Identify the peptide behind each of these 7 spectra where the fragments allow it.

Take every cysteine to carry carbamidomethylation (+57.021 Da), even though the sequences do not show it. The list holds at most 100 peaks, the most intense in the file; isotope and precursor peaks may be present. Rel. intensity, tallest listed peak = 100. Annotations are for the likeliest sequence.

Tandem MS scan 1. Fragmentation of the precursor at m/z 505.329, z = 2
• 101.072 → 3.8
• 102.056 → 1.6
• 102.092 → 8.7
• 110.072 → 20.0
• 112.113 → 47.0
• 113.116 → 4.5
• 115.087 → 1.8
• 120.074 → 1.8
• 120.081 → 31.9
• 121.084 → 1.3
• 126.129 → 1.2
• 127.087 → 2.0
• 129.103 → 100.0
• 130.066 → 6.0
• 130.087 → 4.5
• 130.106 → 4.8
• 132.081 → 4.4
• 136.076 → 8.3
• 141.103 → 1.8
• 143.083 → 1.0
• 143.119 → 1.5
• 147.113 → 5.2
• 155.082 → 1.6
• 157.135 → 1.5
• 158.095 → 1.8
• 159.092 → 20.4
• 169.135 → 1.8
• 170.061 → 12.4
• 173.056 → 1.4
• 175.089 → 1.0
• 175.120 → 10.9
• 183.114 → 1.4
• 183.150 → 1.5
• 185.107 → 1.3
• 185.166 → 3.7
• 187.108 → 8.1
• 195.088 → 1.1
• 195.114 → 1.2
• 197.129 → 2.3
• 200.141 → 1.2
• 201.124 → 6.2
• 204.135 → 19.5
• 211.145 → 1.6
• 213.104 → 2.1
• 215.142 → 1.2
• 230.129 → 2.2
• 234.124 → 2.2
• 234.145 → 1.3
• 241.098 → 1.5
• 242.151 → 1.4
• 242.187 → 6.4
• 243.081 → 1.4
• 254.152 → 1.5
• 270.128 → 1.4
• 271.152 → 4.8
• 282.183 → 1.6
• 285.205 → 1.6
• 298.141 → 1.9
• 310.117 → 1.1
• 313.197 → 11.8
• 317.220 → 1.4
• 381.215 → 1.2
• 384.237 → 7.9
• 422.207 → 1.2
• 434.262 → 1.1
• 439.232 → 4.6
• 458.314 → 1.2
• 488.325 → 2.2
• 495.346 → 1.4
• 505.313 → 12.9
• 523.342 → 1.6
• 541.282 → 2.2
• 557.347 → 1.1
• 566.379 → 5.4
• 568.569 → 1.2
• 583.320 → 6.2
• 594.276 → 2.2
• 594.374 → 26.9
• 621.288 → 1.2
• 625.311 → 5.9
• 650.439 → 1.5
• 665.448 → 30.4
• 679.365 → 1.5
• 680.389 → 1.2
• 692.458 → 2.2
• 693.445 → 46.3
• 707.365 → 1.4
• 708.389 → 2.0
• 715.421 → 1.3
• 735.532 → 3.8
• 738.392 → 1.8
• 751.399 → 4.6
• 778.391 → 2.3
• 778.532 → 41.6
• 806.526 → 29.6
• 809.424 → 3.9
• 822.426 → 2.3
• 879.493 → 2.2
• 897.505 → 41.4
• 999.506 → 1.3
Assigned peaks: a1 = 129.103 | a1 iso1 = 130.106 | y2-NH3 = 187.108 | y2 = 204.135 | PIA internal = 282.183 | a2 = 285.205 | b2 = 313.197 | y3 = 317.220 | a4 = 495.346 | b4 = 523.342 | a5 = 566.379 | b5 = 594.374 | a6 = 665.448 | b6 = 693.445 | a7 = 778.532 | b7 = 806.526
Candidates, best first:
  (+43.01)-LRPIAVIKG	70%
Neutral mass: 1008.643 Da

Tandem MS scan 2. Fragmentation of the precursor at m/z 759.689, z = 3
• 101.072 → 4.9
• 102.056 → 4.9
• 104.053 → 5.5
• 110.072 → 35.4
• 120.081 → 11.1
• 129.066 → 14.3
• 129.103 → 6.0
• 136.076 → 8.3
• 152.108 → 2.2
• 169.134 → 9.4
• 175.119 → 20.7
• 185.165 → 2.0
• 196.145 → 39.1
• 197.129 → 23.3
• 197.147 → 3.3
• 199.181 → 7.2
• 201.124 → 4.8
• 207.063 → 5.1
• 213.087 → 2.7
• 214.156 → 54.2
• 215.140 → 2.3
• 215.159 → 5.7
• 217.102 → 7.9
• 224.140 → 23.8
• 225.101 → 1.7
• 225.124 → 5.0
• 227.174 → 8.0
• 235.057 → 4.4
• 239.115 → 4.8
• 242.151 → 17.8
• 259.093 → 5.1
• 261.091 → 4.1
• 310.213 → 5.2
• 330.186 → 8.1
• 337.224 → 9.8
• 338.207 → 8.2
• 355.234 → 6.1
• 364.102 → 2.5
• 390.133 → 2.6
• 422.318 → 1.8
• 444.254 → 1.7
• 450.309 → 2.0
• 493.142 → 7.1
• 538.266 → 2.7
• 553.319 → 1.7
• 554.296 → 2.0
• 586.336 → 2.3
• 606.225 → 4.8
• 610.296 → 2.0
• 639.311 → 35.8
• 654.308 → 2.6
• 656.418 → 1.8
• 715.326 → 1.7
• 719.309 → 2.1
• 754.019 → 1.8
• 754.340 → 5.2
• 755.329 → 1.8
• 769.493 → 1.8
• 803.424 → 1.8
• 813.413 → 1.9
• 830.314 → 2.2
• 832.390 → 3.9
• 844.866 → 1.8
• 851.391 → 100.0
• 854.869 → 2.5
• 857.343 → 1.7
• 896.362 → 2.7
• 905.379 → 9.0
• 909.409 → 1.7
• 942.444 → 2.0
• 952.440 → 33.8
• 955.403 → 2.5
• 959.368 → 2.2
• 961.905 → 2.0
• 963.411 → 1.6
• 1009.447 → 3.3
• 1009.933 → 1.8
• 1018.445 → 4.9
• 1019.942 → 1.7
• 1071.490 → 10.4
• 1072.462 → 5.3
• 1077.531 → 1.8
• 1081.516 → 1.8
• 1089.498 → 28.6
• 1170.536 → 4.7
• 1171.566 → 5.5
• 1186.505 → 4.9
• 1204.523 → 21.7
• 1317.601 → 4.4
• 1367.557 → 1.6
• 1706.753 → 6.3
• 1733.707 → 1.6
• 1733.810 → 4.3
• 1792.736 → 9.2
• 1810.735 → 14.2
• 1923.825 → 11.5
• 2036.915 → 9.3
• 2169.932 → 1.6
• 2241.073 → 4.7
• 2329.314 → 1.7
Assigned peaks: a1 = 101.072 | E immonium = 102.056 | M immonium = 104.053 | H immonium = 110.072 | F immonium = 120.081 | y1 = 175.119 | II-CO internal = 199.181 | PD internal = 213.087 | a2 = 214.156 | a2 iso1 = 215.159 | b2-H2O = 224.140 | b2-NH3 = 225.124 | II internal = 227.174 | HT internal = 239.115 | b2 = 242.151 | ME internal = 261.091 | b3-H2O = 337.224 | b3-NH3 = 338.207 | b3 = 355.234 | b4-H2O = 450.309 | y4 = 538.266 | y5 = 639.311 | b11-NH3^2 = 654.308 | y6 = 754.340 | y7 = 851.391 | b8-NH3 = 942.444 | y8 = 952.440 | y17-NH3^2 = 1009.447 | y9-H2O = 1071.490 | y9-NH3 = 1072.462 | y9 = 1089.498 | y10-H2O = 1186.505 | y10 = 1204.523 | y11 = 1317.601
Candidates, best first:
  QIILCMEALDHTPDTSFER with an M+1 precursor	90%
Molecular formula: C97H154N26O33S2; Theoretical neutral mass: 2275.0613 Da; Explained intensity: 61%; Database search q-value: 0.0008; Neutral mass: 2276.045 Da (M+1 peak)

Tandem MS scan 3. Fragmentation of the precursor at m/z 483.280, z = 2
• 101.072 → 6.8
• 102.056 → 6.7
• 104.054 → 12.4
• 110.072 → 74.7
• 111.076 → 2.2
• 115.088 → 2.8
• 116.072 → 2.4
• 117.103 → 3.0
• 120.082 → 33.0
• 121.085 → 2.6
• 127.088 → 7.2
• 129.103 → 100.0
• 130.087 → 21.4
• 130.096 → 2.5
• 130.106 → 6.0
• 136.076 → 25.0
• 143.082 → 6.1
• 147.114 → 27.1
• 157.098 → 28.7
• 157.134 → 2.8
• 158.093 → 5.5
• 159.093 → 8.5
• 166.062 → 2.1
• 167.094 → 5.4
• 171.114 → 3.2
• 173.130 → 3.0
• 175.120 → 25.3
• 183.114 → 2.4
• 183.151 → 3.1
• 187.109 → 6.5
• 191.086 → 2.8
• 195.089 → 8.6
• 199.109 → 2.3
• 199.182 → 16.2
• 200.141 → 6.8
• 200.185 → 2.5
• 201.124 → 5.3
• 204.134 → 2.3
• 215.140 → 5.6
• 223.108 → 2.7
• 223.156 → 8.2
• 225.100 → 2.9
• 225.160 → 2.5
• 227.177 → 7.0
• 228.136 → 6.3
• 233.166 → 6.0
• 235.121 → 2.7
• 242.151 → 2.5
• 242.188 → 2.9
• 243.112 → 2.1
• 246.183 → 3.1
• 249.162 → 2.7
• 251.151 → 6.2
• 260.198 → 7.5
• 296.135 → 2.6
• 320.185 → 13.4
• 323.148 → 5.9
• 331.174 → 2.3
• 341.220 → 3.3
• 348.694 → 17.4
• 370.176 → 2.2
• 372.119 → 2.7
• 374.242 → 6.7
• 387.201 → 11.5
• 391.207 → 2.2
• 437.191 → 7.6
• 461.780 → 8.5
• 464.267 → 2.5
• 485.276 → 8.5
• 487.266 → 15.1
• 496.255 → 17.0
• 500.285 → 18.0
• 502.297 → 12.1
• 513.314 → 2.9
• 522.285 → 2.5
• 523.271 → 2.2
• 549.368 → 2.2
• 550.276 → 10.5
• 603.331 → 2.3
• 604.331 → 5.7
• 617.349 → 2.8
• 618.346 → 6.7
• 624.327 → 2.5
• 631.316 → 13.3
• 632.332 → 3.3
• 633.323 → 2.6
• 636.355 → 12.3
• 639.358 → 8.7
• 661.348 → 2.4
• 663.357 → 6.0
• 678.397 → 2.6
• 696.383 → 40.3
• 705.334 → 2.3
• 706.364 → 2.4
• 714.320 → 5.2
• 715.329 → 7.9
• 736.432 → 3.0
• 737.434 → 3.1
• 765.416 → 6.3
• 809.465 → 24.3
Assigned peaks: Q immonium = 101.072 | H immonium = 110.072 | H immonium iso1 = 111.076 | a1 = 129.103 | y1-NH3 = 130.087 | a1 iso1 = 130.106 | y1 = 147.114 | b1 = 157.098 | GH-CO internal = 167.094 | LG internal = 171.114 | GH internal = 195.089 | NL-CO internal = 200.141 | NL internal = 228.136 | a2 = 242.188 | QN internal = 243.112 | y2 = 260.198 | y5^2 = 320.185 | GHQ internal = 323.148 | y6^2 = 348.694 | y3 = 374.242 | GHQN internal = 437.191 | b4 = 464.267 | y4-NH3 = 485.276 | y4 = 502.297 | y5 = 639.358 | y6 = 696.383 | b6 = 706.364 | y7 = 809.465
Candidates, best first:
  (+43.01)-LLGHQNLK	90%
Molecular formula: C42H72N14O12; Theoretical neutral mass: 964.5454 Da; Explained intensity: 51%; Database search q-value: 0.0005; Neutral mass: 964.545 Da

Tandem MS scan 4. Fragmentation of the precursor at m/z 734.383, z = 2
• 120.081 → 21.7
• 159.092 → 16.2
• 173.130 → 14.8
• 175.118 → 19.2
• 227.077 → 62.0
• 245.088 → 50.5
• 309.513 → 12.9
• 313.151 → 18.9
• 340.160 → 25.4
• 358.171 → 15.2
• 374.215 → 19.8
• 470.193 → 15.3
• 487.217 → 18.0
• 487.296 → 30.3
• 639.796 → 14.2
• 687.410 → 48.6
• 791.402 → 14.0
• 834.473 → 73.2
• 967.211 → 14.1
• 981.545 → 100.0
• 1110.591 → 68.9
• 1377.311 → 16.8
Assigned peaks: F immonium = 120.081 | y1 = 175.118 | b2-H2O = 227.077 | b2 = 245.088 | b3-H2O = 340.160 | b3 = 358.171 | y3 = 374.215 | b4-NH3 = 470.193 | b4 = 487.217 | y4 = 487.296 | y6 = 687.410 | y7 = 834.473 | y8 = 981.545 | y9 = 1110.591
Candidates, best first:
  (+43.01)-NSLEFFTVLAQR	90%
Molecular formula: C66H102N18O20; Theoretical neutral mass: 1466.7518 Da; Explained intensity: 82%; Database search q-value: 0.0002; Neutral mass: 1466.751 Da

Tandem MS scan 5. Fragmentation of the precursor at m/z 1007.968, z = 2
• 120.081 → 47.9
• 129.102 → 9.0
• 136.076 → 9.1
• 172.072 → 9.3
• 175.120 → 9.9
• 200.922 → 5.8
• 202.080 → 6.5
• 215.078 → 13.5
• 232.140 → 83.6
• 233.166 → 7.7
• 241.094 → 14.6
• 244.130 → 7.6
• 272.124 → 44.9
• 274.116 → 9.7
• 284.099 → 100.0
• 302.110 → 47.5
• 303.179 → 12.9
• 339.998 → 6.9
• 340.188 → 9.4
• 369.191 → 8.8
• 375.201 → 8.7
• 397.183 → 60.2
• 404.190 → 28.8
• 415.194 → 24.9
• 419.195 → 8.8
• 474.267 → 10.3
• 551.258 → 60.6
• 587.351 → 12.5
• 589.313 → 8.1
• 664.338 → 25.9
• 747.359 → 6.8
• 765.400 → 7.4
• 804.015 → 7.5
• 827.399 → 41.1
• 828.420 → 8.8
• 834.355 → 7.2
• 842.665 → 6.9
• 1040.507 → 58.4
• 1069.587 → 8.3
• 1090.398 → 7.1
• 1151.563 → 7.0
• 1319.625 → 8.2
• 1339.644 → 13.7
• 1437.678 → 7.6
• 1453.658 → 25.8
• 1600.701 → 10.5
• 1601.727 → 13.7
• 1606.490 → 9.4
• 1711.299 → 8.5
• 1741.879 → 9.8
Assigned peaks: F immonium = 120.081 | Y immonium = 136.076 | NG internal = 172.072 | y1 = 175.120 | NS internal = 202.080 | b2 = 215.078 | y2 = 232.140 | a3 = 274.116 | b3-H2O = 284.099 | b3 = 302.110 | IFN internal = 375.201 | b4-H2O = 397.183 | y4 = 404.190 | b4 = 415.194 | y5 = 551.258 | y6 = 664.338 | y7 = 827.399 | y10 = 1040.507 | y11-NH3 = 1151.563 | y13 = 1339.644 | y14 = 1453.658
Candidates, best first:
  (+43.01)-GNSIFNGNQGGVYIFGDGR	90%
Molecular formula: C87H127N27O29; Theoretical neutral mass: 2013.9293 Da; Explained intensity: 70%; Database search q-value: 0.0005; Neutral mass: 2013.921 Da

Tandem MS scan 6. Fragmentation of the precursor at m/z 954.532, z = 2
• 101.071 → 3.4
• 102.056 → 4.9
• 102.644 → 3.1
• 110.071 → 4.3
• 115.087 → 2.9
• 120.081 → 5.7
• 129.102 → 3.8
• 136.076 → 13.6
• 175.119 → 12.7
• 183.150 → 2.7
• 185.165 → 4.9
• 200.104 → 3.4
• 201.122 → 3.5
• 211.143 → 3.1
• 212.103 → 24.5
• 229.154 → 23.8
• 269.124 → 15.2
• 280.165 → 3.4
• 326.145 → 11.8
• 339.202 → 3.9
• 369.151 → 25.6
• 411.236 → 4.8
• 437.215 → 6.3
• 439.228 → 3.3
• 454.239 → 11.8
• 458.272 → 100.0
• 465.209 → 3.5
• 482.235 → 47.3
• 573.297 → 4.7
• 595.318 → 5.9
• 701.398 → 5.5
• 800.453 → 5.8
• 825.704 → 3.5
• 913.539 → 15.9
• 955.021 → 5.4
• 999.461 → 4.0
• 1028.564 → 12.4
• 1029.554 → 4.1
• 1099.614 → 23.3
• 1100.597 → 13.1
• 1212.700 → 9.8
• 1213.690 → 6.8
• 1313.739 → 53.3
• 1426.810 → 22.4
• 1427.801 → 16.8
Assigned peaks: y1 = 175.119 | PN internal = 212.103 | GPN internal = 269.124 | b4 = 369.151 | a5 = 454.239 | y4 = 458.272 | b5-NH3 = 465.209 | b5 = 482.235 | y5 = 573.297 | b6 = 595.318 | y6 = 701.398 | y7 = 800.453 | y8 = 913.539 | y9 = 1028.564 | y10 = 1099.614 | y11 = 1212.700 | y12 = 1313.739 | y13 = 1426.810 | y13 iso1 = 1427.801
Candidates, best first:
  (+43.01)-GGPNIITLADIVKDPVSR	85%
Molecular formula: C83H142N24O27; Theoretical neutral mass: 1907.0476 Da; Explained intensity: 73%; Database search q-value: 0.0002; Neutral mass: 1907.049 Da

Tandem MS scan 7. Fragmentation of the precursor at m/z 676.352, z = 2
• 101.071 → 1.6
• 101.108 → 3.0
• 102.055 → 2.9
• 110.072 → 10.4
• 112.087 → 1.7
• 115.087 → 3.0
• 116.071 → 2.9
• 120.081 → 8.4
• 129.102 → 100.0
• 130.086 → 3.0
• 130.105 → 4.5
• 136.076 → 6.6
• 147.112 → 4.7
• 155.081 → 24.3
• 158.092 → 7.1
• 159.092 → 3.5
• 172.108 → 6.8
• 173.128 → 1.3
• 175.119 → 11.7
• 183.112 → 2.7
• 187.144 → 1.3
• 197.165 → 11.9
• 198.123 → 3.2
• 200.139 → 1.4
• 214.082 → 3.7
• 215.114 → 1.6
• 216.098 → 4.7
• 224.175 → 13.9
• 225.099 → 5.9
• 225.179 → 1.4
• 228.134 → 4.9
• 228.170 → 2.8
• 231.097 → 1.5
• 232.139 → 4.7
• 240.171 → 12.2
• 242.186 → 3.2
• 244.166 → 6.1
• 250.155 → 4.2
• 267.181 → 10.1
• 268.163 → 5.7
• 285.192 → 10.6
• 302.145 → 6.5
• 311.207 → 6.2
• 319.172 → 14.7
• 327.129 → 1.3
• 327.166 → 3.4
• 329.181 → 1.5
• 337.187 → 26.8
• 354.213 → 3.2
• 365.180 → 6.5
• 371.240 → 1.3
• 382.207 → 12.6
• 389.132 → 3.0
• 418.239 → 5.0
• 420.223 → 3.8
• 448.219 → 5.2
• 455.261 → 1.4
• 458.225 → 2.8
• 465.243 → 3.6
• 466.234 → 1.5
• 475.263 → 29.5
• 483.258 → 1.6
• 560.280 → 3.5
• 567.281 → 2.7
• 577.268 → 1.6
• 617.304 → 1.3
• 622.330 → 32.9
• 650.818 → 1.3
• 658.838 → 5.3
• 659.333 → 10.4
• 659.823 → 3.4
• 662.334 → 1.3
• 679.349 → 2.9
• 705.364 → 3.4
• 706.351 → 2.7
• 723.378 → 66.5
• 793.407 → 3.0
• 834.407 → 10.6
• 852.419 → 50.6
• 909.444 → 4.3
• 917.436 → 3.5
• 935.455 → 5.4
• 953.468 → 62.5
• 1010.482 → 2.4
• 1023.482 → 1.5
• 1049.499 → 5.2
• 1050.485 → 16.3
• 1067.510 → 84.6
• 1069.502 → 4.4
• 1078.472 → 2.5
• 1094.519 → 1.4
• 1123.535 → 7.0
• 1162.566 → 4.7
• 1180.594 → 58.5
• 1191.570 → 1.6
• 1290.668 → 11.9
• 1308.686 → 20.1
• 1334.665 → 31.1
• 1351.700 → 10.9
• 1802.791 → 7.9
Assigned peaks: K immonium = 101.108 | E immonium = 102.055 | R-NH3 immonium = 112.087 | F immonium = 120.081 | y1-NH3 = 158.092 | b1 = 172.108 | y1 = 175.119 | LN-CO internal = 200.139 | y2-NH3 = 215.114 | NT internal = 216.098 | LN internal = 228.134 | TE internal = 231.097 | y2 = 232.139 | b2-H2O = 267.181 | b2-NH3 = 268.163 | b2 = 285.192 | y3-NH3 = 302.145 | y3 = 319.172 | LNT internal = 329.181 | a3 = 371.240 | b3-NH3 = 382.207 | y4 = 418.239 | LNTE internal = 458.225 | y5 = 475.263 | b4-NH3 = 483.258 | y6 = 622.330 | y7-H2O = 705.364 | y7-NH3 = 706.351 | y7 = 723.378 | y8-H2O = 834.407 | y8 = 852.419 | b8-NH3 = 917.436 | y9-H2O = 935.455 | y9 = 953.468 | y10-H2O = 1049.499 | y10-NH3 = 1050.485 | y10 = 1067.510 | y11 = 1180.594 | prec = 1351.700
Candidates, best first:
  (+43.01)-KLNTETFGVSGR	90%
Molecular formula: C57H94N18O20; Theoretical neutral mass: 1350.6892 Da; Explained intensity: 57%; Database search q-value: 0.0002; Neutral mass: 1350.689 Da

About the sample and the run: Material from Homo sapiens was analysed. Digested with trypsin. The instrument used was Q Exactive. These are deconvoluted peaks, so an ion of higher charge, the precursor included, can appear at its 1+ m/z.